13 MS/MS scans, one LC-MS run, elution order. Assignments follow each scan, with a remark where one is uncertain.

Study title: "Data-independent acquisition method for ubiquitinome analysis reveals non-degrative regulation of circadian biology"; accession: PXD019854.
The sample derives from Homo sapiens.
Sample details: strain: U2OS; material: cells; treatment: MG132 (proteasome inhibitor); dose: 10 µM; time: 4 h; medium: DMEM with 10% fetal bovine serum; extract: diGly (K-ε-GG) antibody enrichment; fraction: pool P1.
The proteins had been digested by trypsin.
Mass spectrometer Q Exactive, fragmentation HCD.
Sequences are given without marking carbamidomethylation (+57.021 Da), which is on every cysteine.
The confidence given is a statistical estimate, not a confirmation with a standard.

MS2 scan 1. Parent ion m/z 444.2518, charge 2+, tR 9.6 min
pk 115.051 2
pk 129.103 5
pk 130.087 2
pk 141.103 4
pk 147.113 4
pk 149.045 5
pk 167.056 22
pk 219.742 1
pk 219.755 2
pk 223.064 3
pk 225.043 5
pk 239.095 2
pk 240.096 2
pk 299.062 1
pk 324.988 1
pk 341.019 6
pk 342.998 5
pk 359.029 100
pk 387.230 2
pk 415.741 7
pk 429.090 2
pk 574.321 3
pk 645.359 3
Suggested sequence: K(+114.04)AAENIK
Confidence: strong
Precursor mass error: +2.0 ppm; Measured neutral mass: 886.489 Da
Fragment ions: y1-H2O at 129.103, y1-NH3 at 130.087, y1 at 147.113, y5 at 574.321, y6 at 645.359

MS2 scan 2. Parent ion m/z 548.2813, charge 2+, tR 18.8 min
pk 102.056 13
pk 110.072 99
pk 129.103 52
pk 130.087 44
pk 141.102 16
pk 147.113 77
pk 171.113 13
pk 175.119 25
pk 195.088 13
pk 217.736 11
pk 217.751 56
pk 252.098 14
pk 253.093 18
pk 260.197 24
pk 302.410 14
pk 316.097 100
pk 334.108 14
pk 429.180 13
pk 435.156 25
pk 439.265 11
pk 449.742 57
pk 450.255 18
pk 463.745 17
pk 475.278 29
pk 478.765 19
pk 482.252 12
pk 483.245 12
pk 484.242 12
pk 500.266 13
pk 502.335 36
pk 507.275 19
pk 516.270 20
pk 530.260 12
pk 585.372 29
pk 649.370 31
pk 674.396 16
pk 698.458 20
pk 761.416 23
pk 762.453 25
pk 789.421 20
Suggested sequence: EGM(+15.99)LM(+15.99)K(+114.04)IK
Confidence: very strong
Precursor mass error: +1.5 ppm; Measured neutral mass: 1094.548 Da
Fragment ions: a1 at 102.056, y1-H2O at 129.103, y1-NH3 at 130.087, y1 at 147.113, y2 at 260.197, b3-H2O at 316.097, b3 at 334.108, b4-H2O at 429.180, y3 at 502.335, y4-CH4SO at 585.372, y4 at 649.370, y5-CH4SO at 698.458, y5 at 762.453

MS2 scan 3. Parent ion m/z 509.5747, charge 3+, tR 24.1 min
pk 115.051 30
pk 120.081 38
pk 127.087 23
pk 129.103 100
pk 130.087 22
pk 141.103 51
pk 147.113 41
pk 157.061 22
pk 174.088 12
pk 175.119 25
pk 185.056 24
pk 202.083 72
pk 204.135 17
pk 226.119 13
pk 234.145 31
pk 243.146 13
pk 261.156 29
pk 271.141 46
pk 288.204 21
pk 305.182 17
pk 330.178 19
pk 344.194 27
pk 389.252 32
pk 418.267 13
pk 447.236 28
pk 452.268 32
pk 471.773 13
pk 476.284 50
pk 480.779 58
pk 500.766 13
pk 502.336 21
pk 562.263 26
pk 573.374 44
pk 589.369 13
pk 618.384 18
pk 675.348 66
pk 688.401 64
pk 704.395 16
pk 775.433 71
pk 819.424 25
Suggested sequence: SNFSNSADDIK(+114.04)SK
Confidence: very strong
Precursor mass error: +0.9 ppm; Measured neutral mass: 1525.702 Da
Fragment ions: imm(F) at 120.081, y1-H2O at 129.103, y1-NH3 at 130.087, y1 at 147.113, a2 at 174.088, b2-NH3 at 185.056, b2 at 202.083, y2 at 234.145, y3 at 476.284, y4 at 589.369, y5 at 704.395, y6 at 819.424

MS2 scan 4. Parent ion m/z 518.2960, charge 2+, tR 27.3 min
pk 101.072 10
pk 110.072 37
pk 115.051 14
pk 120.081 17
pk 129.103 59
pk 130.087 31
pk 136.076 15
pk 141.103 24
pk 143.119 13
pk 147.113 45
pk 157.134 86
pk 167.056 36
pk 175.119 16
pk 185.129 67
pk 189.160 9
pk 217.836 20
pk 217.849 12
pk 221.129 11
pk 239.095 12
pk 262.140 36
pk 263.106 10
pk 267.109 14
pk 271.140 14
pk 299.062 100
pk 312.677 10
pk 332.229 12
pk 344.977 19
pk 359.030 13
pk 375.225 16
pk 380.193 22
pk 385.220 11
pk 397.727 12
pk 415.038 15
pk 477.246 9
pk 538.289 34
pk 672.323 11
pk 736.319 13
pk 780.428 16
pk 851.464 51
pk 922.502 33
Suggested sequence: LAAK(+114.04)YLDK
Confidence: very strong
Precursor mass error: +1.4 ppm; Measured neutral mass: 1034.577 Da
Fragment ions: y1-H2O at 129.103, y1-NH3 at 130.087, imm(Y) at 136.076, y1 at 147.113, a2 at 157.134, b2 at 185.129, y2 at 262.140, y3 at 375.225, int(AAK(+114.04)) at 385.220, int(AK(+114.04)Y) at 477.246, y4 at 538.289, y5 at 780.428, y6 at 851.464, y7 at 922.502

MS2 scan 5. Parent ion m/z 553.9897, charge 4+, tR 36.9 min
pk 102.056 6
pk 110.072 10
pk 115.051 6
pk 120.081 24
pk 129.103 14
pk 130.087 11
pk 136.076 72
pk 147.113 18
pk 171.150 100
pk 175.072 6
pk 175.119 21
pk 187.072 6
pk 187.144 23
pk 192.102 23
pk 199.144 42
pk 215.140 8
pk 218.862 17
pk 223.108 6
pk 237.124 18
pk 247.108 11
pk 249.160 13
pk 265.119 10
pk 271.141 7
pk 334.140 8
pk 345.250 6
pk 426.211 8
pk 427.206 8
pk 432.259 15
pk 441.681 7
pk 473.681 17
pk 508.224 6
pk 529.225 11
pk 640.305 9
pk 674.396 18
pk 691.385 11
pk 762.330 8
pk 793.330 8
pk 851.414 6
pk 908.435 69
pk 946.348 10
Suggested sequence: YTIYSPK(+114.04)DGQPCM(+15.99)DHDR
Confidence: strong
Precursor mass error: -0.7 ppm; Measured neutral mass: 2211.930 Da
Fragment ions: imm(H) at 110.072, imm(Y) at 136.076, y1 at 175.119, a2 at 237.124, b2-H2O at 247.108, b2 at 265.119, y3 at 427.206, y7-CH4SO++ at 441.681, y7++ at 473.681, y12+++ at 529.225, int(PK(+114.04)DGQ) at 640.305, y12++ at 793.330, y7 at 946.348
Looks chimeric with: VVGCSCVVVK (2+, m/z 553.79): y1 at 147.113, b2 at 199.144, y3 at 345.250, y6 at 691.385, b7 at 762.330, y7 at 851.414, y8 at 908.435

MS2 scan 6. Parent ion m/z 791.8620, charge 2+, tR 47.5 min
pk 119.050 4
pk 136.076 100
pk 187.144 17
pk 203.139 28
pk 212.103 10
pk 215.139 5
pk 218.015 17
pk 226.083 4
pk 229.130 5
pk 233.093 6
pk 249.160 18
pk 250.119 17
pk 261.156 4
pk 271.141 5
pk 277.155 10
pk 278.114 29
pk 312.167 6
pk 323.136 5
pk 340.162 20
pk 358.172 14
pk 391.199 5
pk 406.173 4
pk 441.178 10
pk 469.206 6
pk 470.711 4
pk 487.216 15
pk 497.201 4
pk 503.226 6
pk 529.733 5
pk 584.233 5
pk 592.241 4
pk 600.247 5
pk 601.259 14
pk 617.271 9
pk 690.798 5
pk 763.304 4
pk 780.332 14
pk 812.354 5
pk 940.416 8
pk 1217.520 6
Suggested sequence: DK(+114.04)ENPNQYNYIA
Confidence: very strong
Precursor mass error: +2.2 ppm; Measured neutral mass: 1581.709 Da
Fragment ions: imm(Y) at 136.076, y2 at 203.139, int(NP) at 212.103, int(YI-CO) at 249.160, int(YN-CO) at 250.119, int(YI) at 277.155, int(YN) at 278.114, b2-H2O at 340.162, b2 at 358.172, int(NYI) at 391.199, int(NQY) at 406.173, int(YNY) at 441.178, b3-H2O at 469.206, b7++ at 470.711, b3 at 487.216, int(PNQY) at 503.226, b4-NH3 at 584.233, b4 at 601.259, int(PNQYN) at 617.271, b10++ at 690.798, int(PNQYNY) at 780.332, b6 at 812.354, b7 at 940.416, b9 at 1217.520

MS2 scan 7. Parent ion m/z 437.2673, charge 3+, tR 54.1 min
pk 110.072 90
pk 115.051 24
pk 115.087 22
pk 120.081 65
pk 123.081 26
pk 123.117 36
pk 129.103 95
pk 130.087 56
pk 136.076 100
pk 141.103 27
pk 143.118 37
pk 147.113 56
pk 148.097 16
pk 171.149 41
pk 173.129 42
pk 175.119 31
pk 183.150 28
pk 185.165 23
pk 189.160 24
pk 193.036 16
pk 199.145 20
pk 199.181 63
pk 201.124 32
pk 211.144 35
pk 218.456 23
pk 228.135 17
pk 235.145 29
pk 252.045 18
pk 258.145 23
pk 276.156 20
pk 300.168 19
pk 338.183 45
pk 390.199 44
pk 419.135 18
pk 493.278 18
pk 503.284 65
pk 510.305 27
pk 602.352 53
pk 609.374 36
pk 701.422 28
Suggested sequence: GK(+114.04)PLVVVINEK
Confidence: very strong
Precursor mass error: +2.7 ppm; Measured neutral mass: 1308.780 Da
Fragment ions: y1-H2O at 129.103, y1-NH3 at 130.087, y1 at 147.113, y2-H2O at 258.145, y2 at 276.156, b2 at 300.168, y3 at 390.199, b4-NH3 at 493.278, y4 at 503.284, b4 at 510.305, y5 at 602.352, b5 at 609.374, y6 at 701.422

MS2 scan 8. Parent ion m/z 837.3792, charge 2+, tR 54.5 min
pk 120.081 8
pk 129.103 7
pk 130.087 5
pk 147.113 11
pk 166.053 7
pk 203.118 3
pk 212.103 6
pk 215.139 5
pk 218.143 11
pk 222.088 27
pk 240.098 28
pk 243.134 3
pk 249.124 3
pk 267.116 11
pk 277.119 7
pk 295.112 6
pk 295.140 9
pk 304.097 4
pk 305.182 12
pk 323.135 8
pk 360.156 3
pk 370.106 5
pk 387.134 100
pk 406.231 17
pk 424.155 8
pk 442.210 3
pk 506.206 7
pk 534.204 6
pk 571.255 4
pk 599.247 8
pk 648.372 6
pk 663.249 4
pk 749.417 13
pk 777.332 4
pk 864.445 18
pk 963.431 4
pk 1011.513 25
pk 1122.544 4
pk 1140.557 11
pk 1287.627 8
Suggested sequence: (-17.03)-QQM(+15.99)FEFDTK(+114.04)TSAK
Confidence: very strong
Precursor mass error: +2.1 ppm; Measured neutral mass: 1672.744 Da
Fragment ions: imm(F) at 120.081, y1-H2O at 129.103, y1-NH3 at 130.087, y1 at 147.113, a2 at 212.103, b2-H2O at 222.088, b2 at 240.098, int(FE-CO) at 249.124, int(M(+15.99)F-CO) at 267.116, int(FE) at 277.119, int(M(+15.99)F) at 295.112, y3 at 305.182, b3-CH4SO at 323.135, b3-NH3 at 370.106, b3 at 387.134, y4 at 406.231, int(M(+15.99)FE) at 424.155, a4 at 506.206, b4 at 534.204, b5-CH4SO at 599.247, y5 at 648.372, b5 at 663.249, y6 at 749.417, y7 at 864.445, y8 at 1011.513, y9-H2O at 1122.544, y9 at 1140.557, y10 at 1287.627

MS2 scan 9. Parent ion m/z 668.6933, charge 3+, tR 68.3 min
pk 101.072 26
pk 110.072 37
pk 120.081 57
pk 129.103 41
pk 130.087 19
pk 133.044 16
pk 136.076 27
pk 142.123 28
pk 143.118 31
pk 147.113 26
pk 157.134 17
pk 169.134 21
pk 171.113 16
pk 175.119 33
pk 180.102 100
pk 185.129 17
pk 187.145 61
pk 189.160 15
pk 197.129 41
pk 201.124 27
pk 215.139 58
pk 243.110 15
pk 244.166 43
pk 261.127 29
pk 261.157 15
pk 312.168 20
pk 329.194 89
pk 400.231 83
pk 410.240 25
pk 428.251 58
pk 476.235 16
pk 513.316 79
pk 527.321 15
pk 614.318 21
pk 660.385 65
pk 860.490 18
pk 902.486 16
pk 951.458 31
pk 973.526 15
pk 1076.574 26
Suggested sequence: LTSSSEK(+114.04)ALANQFLAPGR
Confidence: strong
Precursor mass error: +7.2 ppm; Measured neutral mass: 2003.058 Da
Fragment ions: imm(Q) at 101.072, imm(F) at 120.081, int(AL-CO) at 157.134, y1 at 175.119, int(AL) at 185.129, a2 at 187.145, b2-H2O at 197.129, b2 at 215.139, int(NQ) at 243.110, y3-NH3 at 312.168, y3 at 329.194, y4 at 400.231, b5 at 476.235, y5 at 513.316, y6 at 660.385, y8 at 902.486, y9 at 973.526

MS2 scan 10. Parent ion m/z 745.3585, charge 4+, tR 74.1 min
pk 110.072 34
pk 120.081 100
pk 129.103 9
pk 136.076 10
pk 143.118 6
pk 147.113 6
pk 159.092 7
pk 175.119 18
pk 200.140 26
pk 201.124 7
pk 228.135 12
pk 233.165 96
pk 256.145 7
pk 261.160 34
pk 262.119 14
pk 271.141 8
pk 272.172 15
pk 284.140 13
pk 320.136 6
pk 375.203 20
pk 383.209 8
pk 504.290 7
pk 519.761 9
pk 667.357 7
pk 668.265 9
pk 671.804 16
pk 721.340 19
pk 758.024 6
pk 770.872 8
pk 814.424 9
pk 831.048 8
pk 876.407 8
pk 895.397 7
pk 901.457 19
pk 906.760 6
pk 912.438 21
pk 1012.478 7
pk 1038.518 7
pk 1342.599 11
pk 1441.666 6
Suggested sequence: LFNISDQHAEPWVVSGCHSFYSK(+114.04)R
Confidence: very strong
Precursor mass error: +4.0 ppm; Measured neutral mass: 2977.405 Da
Fragment ions: imm(H) at 110.072, imm(F) at 120.081, imm(Y) at 136.076, imm(W) at 159.092, y1 at 175.119, int(NI-CO) at 200.140, int(IS) at 201.124, int(NI) at 228.135, a2 at 233.165, int(PW-CO) at 256.145, b2 at 261.160, int(FN) at 262.119, int(PW) at 284.140, b3 at 375.203, int(PWV) at 383.209, y3 at 504.290, y7++ at 519.761, y4 at 667.357, y10++ at 671.804, y11++ at 721.340, y12++ at 770.872, y5 at 814.424, y20+++ at 831.048, y6 at 901.457, y22+++ at 906.760, y14++ at 912.438, y16++ at 1012.478, y7 at 1038.518, y10 at 1342.599, y11 at 1441.666

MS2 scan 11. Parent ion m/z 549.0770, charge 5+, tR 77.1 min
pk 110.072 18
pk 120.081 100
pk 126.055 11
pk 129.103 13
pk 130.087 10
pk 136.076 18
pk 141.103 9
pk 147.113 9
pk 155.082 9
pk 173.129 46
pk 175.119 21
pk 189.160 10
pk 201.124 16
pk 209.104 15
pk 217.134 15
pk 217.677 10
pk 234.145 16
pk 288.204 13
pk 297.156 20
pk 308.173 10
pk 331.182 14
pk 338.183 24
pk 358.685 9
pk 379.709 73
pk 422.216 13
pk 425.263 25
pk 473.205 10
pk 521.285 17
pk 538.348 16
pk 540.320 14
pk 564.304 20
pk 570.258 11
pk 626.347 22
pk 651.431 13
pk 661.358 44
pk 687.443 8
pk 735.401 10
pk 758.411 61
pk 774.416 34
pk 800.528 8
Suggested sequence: AHVNVSM(+15.99)DTGPFFAGDADK(+114.04)LLHIR
Confidence: very strong
Precursor mass error: +3.5 ppm; Measured neutral mass: 2740.349 Da
Fragment ions: imm(H) at 110.072, imm(F) at 120.081, y1 at 175.119, b2 at 209.104, y2 at 288.204, b3 at 308.173, b4 at 422.216, y3 at 425.263, b5 at 521.285, y4 at 538.348, y8++ at 540.320, y10++ at 626.347, y5 at 651.431, y12++ at 735.401

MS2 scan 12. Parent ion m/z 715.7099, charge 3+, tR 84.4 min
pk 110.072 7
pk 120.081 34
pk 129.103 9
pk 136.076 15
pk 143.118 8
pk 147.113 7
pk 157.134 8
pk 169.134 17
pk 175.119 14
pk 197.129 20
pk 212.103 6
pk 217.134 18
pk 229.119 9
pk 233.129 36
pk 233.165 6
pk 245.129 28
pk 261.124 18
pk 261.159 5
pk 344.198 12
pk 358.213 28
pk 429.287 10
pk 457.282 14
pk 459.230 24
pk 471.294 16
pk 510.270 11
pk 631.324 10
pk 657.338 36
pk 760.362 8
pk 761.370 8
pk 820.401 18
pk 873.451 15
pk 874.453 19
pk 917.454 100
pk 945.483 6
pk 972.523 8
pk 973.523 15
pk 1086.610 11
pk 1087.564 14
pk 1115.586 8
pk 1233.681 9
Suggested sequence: LDFK(+114.04)QGAAIGIPYFTAYR
Confidence: very strong
Precursor mass error: +1.1 ppm; Measured neutral mass: 2144.108 Da
Fragment ions: imm(F) at 120.081, imm(Y) at 136.076, y1 at 175.119, b2 at 229.119, int(PY-CO) at 233.129, int(PY) at 261.124, y7++ at 459.230, y4 at 510.270, y5 at 657.338, y6 at 820.401, y7 at 917.454, b8 at 945.483, y9 at 1087.564, b10 at 1115.586
Looks chimeric with: VPFLVLECPNLK (2+, m/z 714.90): y1 at 147.113, b2 at 197.129, b3 at 344.198, b4 at 457.282, y4 at 471.294, y5 at 631.324, y7 at 873.451, y8 at 972.523

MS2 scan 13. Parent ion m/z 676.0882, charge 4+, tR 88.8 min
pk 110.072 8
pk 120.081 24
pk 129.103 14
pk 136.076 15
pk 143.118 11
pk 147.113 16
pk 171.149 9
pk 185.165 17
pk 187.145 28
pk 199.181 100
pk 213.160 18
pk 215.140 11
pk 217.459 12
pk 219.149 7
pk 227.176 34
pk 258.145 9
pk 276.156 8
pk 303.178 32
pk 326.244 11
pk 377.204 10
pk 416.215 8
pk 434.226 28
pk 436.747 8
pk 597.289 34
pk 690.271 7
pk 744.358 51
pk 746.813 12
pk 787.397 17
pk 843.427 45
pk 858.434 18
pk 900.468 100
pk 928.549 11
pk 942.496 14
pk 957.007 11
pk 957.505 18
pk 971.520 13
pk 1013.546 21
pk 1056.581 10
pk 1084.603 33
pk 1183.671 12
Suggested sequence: TIQQTLILANILEACEHM(+15.99)TSDQR
Confidence: weak
Measured neutral mass: 2700.324 Da
Fragment ions: imm(H) at 110.072, a2 at 187.145, b2 at 215.140, y2 at 303.178, y11++ at 690.271, y12++ at 746.813
Looks chimeric with: IISSDRDLLAVVFYGTEK (3+, m/z 676.03): y1 at 147.113, b2 at 227.176, y2 at 276.156, y3 at 377.204, y4 at 434.226, y5 at 597.289, y6 at 744.358, b7 at 787.397, y7 at 843.427, y8 at 942.496, b10 at 1084.603, b11 at 1183.671